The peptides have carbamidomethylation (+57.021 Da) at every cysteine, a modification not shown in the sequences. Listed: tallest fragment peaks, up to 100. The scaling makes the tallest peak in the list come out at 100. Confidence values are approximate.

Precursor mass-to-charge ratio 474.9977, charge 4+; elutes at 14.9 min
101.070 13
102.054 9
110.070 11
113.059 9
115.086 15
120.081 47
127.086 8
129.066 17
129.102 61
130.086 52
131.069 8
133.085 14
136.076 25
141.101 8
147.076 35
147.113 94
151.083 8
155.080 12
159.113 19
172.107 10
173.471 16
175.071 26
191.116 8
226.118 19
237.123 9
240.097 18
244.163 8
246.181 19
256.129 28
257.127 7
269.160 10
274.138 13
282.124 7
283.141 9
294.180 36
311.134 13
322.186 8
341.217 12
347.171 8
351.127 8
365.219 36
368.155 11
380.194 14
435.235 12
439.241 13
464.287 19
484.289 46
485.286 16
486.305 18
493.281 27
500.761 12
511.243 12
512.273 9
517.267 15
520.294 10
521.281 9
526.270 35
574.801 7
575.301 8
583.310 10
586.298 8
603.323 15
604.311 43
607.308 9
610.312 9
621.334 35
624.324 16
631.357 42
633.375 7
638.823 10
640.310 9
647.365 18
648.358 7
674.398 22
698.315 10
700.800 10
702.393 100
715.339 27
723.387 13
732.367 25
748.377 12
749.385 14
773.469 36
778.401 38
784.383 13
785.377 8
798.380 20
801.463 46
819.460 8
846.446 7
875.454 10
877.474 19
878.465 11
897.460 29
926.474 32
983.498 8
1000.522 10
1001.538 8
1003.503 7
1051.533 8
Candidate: SSVMK(+114.04)HLPGPQQQAFK - almost certain
Mods: a diglycine remnant of ubiquitin on K5; Chemical formula: C83H133N25O24S; Mass error: -3.1 ppm; Share of listed intensity explained: 44%; Measured neutral mass: 1895.962 Da; Peptide ends: one end was not made by the enzyme
Marked peaks:
ion	m/z
y1+ +K	147.113
y2+ +F	294.180
y3+ +A	365.219
y4+ +Q	493.281
y5+ +Q	621.334
y6+ +Q	749.385
y7+ +P	846.446
y9+ +PG	1000.522
y9++	500.761
b2+ +SS	175.071
b3+ +V	274.138
b6+ +MK(+114.04)H	784.383
b7+ +L	897.460
b9+ +PG	1051.533
b9++	526.270
b10++ +P	574.801
b11++ +Q	638.823
y1-H2O+	129.102
y1-NH3+	130.086
y5-NH3+	604.311
y6-NH3+	732.367
y9-NH3+	983.498
b3-H2O+	256.129
b9-H2O++	517.267
a2+	147.076
GPQ internal	283.141
QAF internal	347.171
PGPQ internal	380.194
MK(+114.04)H internal	511.243
VMK(+114.04)H internal	610.312
MK(+114.04)HL internal	624.324
imm. Q	101.070
imm. H	110.070
imm. F	120.081
b10++ isotope	575.301

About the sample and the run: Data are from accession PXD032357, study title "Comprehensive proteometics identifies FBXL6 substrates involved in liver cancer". The sample material stems from Mus musculus. Sample conditions: material: liver tissue; health: tumour-adjacent tissue. The proteins underwent trypsin digestion. Spectra from Orbitrap Fusion, fragmentation method HCD.